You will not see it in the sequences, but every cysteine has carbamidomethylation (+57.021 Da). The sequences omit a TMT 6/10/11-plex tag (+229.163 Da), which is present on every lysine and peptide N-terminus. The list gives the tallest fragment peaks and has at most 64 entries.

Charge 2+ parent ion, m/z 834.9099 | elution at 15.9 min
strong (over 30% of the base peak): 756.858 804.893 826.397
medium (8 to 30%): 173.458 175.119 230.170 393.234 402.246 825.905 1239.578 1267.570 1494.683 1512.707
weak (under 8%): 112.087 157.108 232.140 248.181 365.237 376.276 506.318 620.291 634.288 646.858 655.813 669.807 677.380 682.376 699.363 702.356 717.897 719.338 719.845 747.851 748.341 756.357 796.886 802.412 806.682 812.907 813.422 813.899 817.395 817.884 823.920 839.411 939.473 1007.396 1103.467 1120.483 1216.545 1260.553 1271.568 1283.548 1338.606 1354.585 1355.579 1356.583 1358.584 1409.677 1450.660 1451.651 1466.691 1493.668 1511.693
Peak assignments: none made
Assignment: unassigned

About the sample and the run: organism=Homo sapiens. The peptides come from proteins digested with trypsin. Spectra from Orbitrap Fusion, fragmentation method HCD.